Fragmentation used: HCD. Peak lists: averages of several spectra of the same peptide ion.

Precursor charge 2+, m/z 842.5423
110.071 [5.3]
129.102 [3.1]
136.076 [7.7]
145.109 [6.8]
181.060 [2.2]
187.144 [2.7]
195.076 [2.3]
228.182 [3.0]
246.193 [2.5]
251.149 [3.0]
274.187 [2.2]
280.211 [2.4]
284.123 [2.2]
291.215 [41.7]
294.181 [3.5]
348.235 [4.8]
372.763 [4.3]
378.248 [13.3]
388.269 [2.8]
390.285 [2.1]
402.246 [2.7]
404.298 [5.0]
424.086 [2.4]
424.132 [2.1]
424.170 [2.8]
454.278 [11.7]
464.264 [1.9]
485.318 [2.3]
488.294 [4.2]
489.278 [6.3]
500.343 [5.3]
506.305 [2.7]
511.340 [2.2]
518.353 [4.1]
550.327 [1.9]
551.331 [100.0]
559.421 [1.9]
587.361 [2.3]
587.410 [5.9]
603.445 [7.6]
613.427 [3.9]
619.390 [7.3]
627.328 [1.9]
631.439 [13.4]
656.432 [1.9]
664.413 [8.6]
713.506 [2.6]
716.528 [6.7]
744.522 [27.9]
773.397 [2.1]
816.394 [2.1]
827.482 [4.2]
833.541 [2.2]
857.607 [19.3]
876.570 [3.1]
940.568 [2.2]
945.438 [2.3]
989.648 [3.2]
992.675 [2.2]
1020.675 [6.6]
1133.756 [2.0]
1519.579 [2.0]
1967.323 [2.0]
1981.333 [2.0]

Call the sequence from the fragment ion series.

In neutral form, the 2+ precursor at m/z 842.5423 has a mass of 1683.070 Da.

From the C-terminus, the y series, with water plus one proton (19.018) as its origin:
y1 291.215: +272.197 = K(+144.10)
y2 454.278: +163.063 = Y
y3 551.331: +97.053 = P
y4 664.413: +113.082 = L/I
y5 827.482: +163.069 = Y
y6 940.568: +113.086 = L/I
Beyond the last y ion, up to the whole peptide (MH+): 743.51 = a gap of unknown composition

From a start of one proton (1.007), the b ions read from the N-terminal end:
b2 518.353: +517.346 = possibly K(+144.10) + T, after taking off the terminal +144.10 (order not shown)
b3 631.439: +113.086 = L/I
b4 744.522: +113.083 = L/I
b5 857.607: +113.085 = L/I
b6 1020.675: +163.068 = Y
b7 1133.756: +113.081 = L/I
Taking water and the last b ion from MH+ leaves 532.31 = a gap of unknown composition

Together the steps give {517.346}LLLYLPYK[+144.1021], with each open stretch written as its mass. Any L could be I.

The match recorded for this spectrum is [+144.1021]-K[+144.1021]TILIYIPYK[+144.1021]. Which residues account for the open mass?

[+144.1021]-K[+144.1021]T weighs 517.347, for the gap of 517.346.
Calculated mass 1683.070 Da; observed 1683.070 Da.

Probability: 0.99
Fragment assignments:
m/z 136.08: imm Y
m/z 145.11: intact tag
m/z 274.19: y1-NH3
m/z 291.22: y1
m/z 454.28: y2
m/z 500.34: b2-H2O
m/z 518.35: b2
m/z 551.33: y3
m/z 603.45: a3
m/z 613.43: b3-H2O
m/z 631.44: b3
m/z 664.41: y4
m/z 716.53: a4
m/z 744.52: b4
m/z 827.48: y5
m/z 833.54: prec-H2O(2+)
m/z 857.61: b5
m/z 940.57: y6
m/z 992.68: a6
m/z 1020.68: b6
m/z 1133.76: b7